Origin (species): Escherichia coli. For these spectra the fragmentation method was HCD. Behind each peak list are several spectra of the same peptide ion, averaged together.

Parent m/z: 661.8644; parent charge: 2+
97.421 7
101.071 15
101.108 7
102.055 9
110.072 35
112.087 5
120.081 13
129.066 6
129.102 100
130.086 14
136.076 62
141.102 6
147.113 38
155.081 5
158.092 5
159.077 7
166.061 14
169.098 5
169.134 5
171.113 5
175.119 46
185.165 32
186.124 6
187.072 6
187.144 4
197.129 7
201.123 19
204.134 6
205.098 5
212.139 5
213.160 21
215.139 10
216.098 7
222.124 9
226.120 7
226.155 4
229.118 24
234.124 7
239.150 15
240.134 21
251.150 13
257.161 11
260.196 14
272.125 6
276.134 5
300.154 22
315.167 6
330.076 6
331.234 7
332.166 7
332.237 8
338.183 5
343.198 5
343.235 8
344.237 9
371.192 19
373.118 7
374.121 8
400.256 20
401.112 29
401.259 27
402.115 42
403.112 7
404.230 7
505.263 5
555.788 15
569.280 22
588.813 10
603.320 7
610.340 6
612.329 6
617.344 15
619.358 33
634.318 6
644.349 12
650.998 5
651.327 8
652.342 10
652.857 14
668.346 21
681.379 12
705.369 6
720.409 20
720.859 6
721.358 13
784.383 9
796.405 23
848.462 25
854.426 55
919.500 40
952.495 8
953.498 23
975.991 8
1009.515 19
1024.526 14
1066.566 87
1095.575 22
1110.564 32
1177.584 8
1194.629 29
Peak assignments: 175.119 y1+ +R | 338.183 y2+ +Y | 619.358 y5+ +PAL | 720.409 y6+ +T | 848.462 y7+ +Q | 919.500 y8+ +A | 1066.566 y9+ +F | 1194.629 y10+ +Q | 257.161 b2+ +KQ | 404.230 b3+ +F | 603.320 b5+ +AQ | 158.092 y1-NH3+ | 588.813 y10-H2O++ | 239.150 b2-H2O+ | 240.134 b2-NH3+ | 101.108 a1+ | 652.857 prec-H2O++ | 101.071 imm(Q) | 112.087 imm(R-NH3) | 120.081 imm(F) | 136.076 imm(Y)
ID: KQFAQTPALYR, high
Mods: none
Share of listed intensity explained: 30%
Backbone bonds with an ion: 8 of 10
Source protein: Right origin-binding protein (rob, P0ACI0)
Position in protein: 94-104
Organism: Escherichia coli
Order taken from the database: P7-L9